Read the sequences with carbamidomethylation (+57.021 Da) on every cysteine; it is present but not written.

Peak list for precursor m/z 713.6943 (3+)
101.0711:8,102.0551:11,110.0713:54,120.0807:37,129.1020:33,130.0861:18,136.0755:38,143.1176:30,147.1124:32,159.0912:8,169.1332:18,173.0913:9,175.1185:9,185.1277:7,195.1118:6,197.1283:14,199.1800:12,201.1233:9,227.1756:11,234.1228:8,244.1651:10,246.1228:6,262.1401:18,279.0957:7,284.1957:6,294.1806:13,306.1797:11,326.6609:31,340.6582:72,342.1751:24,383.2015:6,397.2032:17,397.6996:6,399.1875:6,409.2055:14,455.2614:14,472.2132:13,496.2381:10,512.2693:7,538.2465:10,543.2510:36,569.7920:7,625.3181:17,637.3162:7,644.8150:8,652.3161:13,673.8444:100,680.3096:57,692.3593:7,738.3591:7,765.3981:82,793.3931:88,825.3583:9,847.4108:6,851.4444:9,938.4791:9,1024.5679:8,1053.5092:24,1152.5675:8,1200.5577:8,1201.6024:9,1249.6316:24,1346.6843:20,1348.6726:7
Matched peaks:
102.0551,E immonium
110.0713,H immonium
120.0807,F immonium
129.1020,y1-H2O
130.0861,y1-NH3
147.1124,y1
169.1332,internal PV-CO
195.1118,internal PP
197.1283,internal PV
201.1233,internal TV
262.1401,y2
294.1806,internal PPV
340.6582,b6^2
397.2032,b7^2
399.1875,internal PVSD
409.2055,y3
472.2132,b4
496.2381,internal PPVSD
512.2693,internal PVSDL
538.2465,y4
543.2510,b5
625.3181,y11^2
637.3162,y5
644.8150,b12^2
652.3161,a6
673.8444,y12^2
680.3096,b6
692.3593,b13-H2O^2
738.3591,y6
765.3981,a7
793.3931,b7
851.4444,y7
1053.5092,y9
1152.5675,y10
1249.6316,y11
1346.6843,y12
Likeliest peptide: RGEEAHLPPVSDLTVEFDK
P(correct): 0.98
PTMs: none; Molecular formula: C94H147N25O32; Precursor error: -1.6 ppm; Intensity explained: 74%; From protein: Ankyrin repeat and LEM domain-containing protein 2 (ANKLE2, Q86XL3); Precursor neutral mass: 2138.061 Da; Residues the ladder does not order: R1-E4, S11-D12

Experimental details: This one is from Homo sapiens. Sample details: run type: fraction series; strain: HCCLM3; material: cells; health: hepatocellular carcinoma; method: Q Exactive, data-dependent LC-MS/MS. The spectra were recorded with HCD fragmentation.